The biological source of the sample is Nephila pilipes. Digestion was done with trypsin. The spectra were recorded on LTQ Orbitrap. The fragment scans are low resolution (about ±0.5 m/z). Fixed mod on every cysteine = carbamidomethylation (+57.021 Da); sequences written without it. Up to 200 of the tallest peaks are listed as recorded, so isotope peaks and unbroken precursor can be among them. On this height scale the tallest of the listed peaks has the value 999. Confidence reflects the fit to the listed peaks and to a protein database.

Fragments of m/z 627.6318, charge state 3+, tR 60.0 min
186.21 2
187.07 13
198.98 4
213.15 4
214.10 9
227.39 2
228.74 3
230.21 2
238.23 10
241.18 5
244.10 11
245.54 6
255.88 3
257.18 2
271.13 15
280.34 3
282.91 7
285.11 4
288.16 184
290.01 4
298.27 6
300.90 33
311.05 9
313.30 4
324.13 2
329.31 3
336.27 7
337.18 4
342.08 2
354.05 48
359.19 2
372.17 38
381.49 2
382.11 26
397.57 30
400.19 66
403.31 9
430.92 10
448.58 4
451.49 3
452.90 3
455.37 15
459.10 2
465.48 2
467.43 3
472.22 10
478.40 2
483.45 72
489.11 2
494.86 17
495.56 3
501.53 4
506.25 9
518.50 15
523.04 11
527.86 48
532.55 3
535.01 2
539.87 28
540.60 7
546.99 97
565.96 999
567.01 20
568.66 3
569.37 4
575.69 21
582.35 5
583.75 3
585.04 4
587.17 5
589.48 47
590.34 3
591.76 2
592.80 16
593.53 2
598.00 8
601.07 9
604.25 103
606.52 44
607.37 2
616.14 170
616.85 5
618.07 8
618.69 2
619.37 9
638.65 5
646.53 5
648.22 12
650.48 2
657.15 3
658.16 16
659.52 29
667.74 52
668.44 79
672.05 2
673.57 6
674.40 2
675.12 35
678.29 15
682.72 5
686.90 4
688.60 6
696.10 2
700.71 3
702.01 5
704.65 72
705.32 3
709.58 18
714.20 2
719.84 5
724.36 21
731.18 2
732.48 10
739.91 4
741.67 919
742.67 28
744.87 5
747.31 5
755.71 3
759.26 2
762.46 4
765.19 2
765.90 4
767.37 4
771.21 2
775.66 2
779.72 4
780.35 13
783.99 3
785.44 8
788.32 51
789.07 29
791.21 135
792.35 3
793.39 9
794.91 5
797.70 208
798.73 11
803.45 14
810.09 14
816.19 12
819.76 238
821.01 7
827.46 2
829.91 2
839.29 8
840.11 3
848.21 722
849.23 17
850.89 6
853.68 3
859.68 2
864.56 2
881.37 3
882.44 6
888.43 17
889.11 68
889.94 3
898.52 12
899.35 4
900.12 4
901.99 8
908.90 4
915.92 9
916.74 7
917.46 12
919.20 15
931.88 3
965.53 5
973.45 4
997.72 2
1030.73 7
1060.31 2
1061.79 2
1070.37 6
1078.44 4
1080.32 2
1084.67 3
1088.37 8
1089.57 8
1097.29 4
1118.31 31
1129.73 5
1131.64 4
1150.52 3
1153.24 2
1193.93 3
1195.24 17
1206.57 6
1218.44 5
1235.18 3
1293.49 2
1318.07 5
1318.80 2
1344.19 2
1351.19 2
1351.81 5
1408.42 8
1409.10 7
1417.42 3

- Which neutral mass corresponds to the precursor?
  The neutral mass is 1879.874 Da, from (m/z − 1.00728) × 3.

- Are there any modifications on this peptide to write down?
  Yes, the peptide is modified: oxidation on M6.

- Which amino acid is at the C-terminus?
  Arginine [R].

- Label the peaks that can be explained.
  288.16 y2 +LR
483.45 y8^2
539.87 y9^2 +L
575.69 y10^2 +A
604.25 y11^2 +G
667.74 y12^2 +Q
741.67 y13^2 +M[Oxidation]
791.21 y14^2 +V
819.76 y15^2 +G
848.21 y16^2 +G
565.96 y16^3
589.48 y17^3 +A
300.90 b4
400.19 b5 +V
546.99 b6 +M[Oxidation]
675.12 b7 +Q
797.70 b16^2
382.11 b5-H2O
788.32 b16-H2O^2

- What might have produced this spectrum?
  1. DAGGVM[Oxidation]QGALGDFKDDLR | 0.99

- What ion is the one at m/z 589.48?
  The peak at m/z 589.48 comes from y17^3, that is, the last 17 residues (AGGVMQGALGDFKDDLR), charge 3+.